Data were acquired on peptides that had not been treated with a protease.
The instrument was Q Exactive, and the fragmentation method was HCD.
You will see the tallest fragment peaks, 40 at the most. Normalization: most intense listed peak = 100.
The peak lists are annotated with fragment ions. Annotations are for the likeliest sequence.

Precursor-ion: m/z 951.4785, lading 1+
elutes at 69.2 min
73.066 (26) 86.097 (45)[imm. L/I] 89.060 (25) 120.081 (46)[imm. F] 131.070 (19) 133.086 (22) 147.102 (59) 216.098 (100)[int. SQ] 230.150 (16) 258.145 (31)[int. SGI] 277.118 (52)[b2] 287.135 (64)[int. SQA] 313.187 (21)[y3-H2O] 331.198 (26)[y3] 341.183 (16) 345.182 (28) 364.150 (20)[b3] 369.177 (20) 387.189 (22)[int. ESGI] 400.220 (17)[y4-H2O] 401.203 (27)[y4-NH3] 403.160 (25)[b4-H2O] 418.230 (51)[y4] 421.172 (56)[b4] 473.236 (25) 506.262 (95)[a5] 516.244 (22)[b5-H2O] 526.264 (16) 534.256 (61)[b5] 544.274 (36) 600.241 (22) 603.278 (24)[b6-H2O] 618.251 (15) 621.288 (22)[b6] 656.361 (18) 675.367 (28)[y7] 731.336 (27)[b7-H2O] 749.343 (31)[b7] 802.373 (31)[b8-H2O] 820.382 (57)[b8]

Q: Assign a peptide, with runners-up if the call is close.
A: FESGISQAL
Certainty: 0.99

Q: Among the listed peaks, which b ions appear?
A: b2, b3, b4, b5, b6, b7 and b8.

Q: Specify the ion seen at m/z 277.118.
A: At m/z 277.118 the ion is b2, which denotes the first 2 residues (FE), charge 1+.